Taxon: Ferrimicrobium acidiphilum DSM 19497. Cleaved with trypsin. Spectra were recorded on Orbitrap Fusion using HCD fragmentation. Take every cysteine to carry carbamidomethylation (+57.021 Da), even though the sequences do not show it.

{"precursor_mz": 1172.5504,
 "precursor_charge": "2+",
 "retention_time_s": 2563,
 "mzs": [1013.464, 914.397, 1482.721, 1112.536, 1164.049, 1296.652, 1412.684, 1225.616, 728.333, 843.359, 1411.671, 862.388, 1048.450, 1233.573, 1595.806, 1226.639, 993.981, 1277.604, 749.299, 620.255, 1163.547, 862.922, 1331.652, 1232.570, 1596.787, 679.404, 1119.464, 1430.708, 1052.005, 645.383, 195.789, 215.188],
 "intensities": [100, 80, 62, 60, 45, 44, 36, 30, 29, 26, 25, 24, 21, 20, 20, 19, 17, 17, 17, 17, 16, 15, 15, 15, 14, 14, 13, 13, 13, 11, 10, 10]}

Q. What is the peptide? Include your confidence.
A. LEDFDELADALVVADHDDSVR
ID confidence: high, 99%

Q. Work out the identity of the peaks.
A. 620.255 = b5, 728.333 = y6, 749.299 = b6, 843.359 = y7, 862.388 = b7, 862.922 = y16(2+), 914.397 = y8, 993.981 = y18(2+), 1013.464 = y9, 1048.450 = b9, 1112.536 = y10, 1163.547 = parent-18(2+), 1164.049 = parent-17(2+), 1225.616 = y11, 1232.570 = b11, 1233.573 = b11 isotope, 1296.652 = y12, 1331.652 = b12, 1411.671 = y13, 1412.684 = b13-18, 1430.708 = b13, 1482.721 = y14, 1595.806 = y15